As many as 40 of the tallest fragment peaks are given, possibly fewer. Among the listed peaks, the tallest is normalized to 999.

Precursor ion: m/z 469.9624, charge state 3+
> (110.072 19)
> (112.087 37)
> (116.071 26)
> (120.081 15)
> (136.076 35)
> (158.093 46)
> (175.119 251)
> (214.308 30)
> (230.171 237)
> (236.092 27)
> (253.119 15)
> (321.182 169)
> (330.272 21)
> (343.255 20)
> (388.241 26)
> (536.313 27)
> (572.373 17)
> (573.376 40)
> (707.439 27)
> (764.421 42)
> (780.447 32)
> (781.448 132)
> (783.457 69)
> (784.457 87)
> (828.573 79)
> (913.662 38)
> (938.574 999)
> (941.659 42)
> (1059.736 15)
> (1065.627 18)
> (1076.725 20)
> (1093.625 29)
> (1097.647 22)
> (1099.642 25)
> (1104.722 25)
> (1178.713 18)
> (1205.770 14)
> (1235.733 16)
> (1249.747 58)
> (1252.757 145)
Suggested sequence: (tmt)-IQK(tmt)LYER
Posterior probability: 98%
PTMs: a TMT 6/10/11-plex tag on the N-terminus and a TMT 6/10/11-plex tag on K3 | Matched intensity: 28% | Backbone bonds with an ion: 5 of 6 | From protein: SAP30-binding protein (SAP30BP, Q9UHR5) | Protein's organism: Homo sapiens | Order not shown by the fragments: Q2-K3
Ion assignments: 112.087: immonium R-NH3, 136.076: immonium Y, 158.093: y1-NH3, 175.119: y1, 230.171: intact tag, 343.255: b1, 828.573: b3, 913.662: a4, 941.659: b4, 1065.627: y6, 1076.725: a5, 1104.722: b5

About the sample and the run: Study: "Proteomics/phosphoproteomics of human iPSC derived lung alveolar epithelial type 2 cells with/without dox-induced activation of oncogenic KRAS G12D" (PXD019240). Biological source: Homo sapiens. Recorded for this sample: strain: iPSC line with NKX2-1 GFP and SFTPC tdTomato reporters; material: iPSC-derived alveolar epithelial type 2 cells; genotype: doxycycline-inducible KRAS G12D in AAVS1; extract: whole proteome; tmt mix: doxycycline vs vehicle. Protease: trypsin. Mass spectrometer used: Q Exactive HF-X. Charge deconvolution was applied to those fragments whose charge was readable.